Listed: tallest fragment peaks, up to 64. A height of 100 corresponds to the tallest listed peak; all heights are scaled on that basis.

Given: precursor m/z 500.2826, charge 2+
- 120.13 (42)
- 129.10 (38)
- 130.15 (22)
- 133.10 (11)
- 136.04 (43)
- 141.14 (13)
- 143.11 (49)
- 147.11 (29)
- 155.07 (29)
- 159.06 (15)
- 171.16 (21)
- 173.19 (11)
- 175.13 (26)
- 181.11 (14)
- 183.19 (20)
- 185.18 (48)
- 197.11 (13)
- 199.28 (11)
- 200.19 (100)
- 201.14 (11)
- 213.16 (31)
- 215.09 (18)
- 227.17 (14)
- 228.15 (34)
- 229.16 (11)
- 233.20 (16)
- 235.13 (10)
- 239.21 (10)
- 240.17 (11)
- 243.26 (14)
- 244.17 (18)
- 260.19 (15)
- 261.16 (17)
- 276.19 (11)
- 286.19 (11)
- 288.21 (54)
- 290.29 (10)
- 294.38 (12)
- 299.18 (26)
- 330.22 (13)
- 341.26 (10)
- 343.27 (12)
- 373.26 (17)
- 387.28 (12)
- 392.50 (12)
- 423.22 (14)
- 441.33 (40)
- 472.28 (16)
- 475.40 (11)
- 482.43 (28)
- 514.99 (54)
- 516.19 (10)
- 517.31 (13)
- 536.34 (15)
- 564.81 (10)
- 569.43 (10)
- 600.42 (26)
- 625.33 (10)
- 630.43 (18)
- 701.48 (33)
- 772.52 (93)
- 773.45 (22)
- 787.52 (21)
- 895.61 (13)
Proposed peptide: NIAAINDLR (prob. 99%)
PTMs: none; Molecular formula: C42H74N14O14; Calculated monoisotopic mass: 998.5509 Da; Mass error: -0.2 ppm; Matched intensity: 29%; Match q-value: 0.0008; Residues the ladder does not order: N1-I2, N6-D7
Fragment annotation: 200.19 [a(2)] | 772.52 [y(7)] | 288.21 [y(2)] | 228.15 [b(2)] | 701.48 [y(6)] | 299.18 [b(3)] | 175.13 [y(1)] | 773.45 [y(7) 13C] | 630.43 [y(5)] | 517.31 [y(4)]

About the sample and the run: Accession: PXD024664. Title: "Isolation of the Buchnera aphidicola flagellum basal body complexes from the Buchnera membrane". Sampled organism(s): Buchnera aphidicola str. APS (Acyrthosiphon pisum). Sample conditions: strain: APS (symbiont of Acyrthosiphon pisum); material: Buchnera cells isolated from pea aphids; host: Acyrthosiphon pisum line LSR1, 4th instar. Digestion was done with trypsin. Recorded on Orbitrap Fusion. Fragment m/z values are accurate only to about 0.5.